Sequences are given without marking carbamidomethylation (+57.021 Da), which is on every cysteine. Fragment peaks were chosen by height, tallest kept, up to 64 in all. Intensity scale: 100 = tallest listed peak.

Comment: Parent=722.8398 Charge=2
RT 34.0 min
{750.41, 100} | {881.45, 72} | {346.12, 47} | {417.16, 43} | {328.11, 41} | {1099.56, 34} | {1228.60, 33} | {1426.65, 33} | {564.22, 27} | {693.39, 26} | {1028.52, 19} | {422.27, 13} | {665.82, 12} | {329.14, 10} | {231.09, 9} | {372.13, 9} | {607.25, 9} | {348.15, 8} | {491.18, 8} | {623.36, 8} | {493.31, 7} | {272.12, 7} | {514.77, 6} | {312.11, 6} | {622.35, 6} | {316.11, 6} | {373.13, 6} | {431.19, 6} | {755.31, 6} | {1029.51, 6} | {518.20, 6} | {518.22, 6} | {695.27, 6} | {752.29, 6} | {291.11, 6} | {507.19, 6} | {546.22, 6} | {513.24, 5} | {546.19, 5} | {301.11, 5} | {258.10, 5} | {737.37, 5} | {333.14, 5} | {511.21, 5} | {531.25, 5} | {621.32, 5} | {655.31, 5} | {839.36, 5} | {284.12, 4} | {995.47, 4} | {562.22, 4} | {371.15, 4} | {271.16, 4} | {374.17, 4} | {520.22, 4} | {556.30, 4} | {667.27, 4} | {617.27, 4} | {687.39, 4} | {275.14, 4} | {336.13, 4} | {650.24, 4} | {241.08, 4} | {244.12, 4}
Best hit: DTEAFMGAEAFKK, probability 99%
Mods: none
Calculated mass: 1443.6704 Da
Mass error: -3.7 ppm
Bonds covered: 9 of 12
Termini: one end was not made by the enzyme
Stretches of unproven order: D1-T2, F11-K13
Ions assigned:
422.27 y3
493.31 y4
622.35 y5
693.39 y6
750.41 y7
881.45 y8
1028.52 y9
514.77 y9++
1099.56 y10
1228.60 y11
346.12 b3
417.16 b4
564.22 b5
695.27 b6
752.29 b7
328.11 b3-H2O
546.22 b5-H2O
667.27 a6
348.15 int EAF

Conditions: Peptides were produced with trypsin as the protease.